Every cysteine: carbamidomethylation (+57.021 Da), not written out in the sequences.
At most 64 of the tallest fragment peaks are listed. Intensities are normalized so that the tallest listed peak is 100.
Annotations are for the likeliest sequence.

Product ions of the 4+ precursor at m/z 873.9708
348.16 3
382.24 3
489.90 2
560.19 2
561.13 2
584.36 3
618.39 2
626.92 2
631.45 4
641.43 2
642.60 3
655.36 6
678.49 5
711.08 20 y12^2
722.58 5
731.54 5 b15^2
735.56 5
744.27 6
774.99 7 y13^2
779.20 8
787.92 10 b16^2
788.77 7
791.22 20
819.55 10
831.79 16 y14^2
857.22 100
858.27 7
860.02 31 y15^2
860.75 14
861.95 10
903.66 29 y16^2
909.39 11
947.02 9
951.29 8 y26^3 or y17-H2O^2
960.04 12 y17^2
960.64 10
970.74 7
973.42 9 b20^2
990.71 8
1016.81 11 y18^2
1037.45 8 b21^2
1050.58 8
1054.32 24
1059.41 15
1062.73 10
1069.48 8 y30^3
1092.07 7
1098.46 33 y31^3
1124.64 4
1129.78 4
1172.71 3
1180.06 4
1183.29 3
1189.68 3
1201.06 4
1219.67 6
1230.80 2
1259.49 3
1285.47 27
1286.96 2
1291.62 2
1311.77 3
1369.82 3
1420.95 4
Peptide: TVSGPSLER[+10.0083]PGDLAAILSGLQPGDVLFIDEIHR[+10.0083]
Conf.: 90%
PTMs: a heavy SILAC label on R9 and a heavy SILAC label on R33
Chemical formula: C142[13C]12H250N34[15N]8O49
Calculated monoisotopic mass: 3491.8527 Da
Precursor mass error: +0.4 ppm
Matched intensity: 33%
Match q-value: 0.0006
Taxon: Staphylococcus aureus
Observed mass: 3491.854 Da

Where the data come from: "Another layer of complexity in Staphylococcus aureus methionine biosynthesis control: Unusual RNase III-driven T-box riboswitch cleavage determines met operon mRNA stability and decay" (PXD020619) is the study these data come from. Source organism: Staphylococcus aureus subsp. aureus str. Newman. Conditions of this sample: strain: Newman; material: cells; medium: chemically defined medium without methionine; treatment: methionine addition after methionine deprivation; dose: 10 mM methionine. The protease here was trypsin. Fragments were measured at unit resolution, so match them within 0.5 m/z.